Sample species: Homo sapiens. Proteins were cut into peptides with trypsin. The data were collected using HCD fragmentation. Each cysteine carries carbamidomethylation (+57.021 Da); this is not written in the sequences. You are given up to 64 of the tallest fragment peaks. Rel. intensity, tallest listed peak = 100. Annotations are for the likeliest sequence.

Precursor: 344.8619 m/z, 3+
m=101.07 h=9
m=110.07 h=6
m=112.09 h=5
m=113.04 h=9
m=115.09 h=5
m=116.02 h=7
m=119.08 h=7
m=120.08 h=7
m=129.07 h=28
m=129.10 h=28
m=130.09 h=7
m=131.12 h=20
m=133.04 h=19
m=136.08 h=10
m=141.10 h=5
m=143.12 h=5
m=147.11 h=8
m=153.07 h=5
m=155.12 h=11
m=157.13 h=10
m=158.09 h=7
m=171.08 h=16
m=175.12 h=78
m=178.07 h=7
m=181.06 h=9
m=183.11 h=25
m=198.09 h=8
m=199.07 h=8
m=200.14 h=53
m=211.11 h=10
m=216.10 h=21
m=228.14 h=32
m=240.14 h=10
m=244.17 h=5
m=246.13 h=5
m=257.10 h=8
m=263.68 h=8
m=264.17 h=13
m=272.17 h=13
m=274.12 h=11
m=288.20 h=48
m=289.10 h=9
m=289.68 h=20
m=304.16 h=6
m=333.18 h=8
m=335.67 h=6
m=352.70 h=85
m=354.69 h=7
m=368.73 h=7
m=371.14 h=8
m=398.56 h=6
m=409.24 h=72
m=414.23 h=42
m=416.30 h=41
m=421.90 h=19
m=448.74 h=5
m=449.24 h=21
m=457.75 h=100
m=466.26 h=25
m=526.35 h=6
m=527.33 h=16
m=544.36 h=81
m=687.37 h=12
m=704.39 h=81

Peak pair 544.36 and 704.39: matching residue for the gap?
The interval measures 160.03 and matches cysteine (C) with carbamidomethylation, residue mass 160.03.

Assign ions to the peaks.
101.07: immonium Q | 112.09: immonium R-NH3 | 133.04: immonium C(cam) | 158.09: y1-NH3 | 175.12: y1 | 198.09: b2-H2O | 199.07: b2-NH3 | 200.14: y3-NH3++ | 216.10: b2 | 228.14: internal NL | 246.13: internal LC-CO | 264.17: y4-NH3++ | 274.12: internal LC | 288.20: y2 | 289.10: internal CQ | 352.70: y5++ | 409.24: y6++ | 416.30: y3 | 457.75: y7-NH3++ | 466.26: y7++ | 526.35: y4-H2O | 527.33: y4-NH3 | 544.36: y4 | 687.37: y5-NH3 | 704.39: y5

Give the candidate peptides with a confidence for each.
TNLCQKIR (almost certain, 99%)

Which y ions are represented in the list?
y1, y2, y3, y4, y5, y6 and y7.

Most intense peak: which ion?
Assignment for m/z 457.75: y7-NH3++, i.e. the last 7 residues (NLCQKIR), charge 2+ after loss of ammonia.

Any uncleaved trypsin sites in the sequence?
1 skipped, after K6.

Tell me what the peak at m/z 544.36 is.
The ion y4 gives the peak at m/z 544.36; it corresponds to the last 4 residues (QKIR), charge 1+.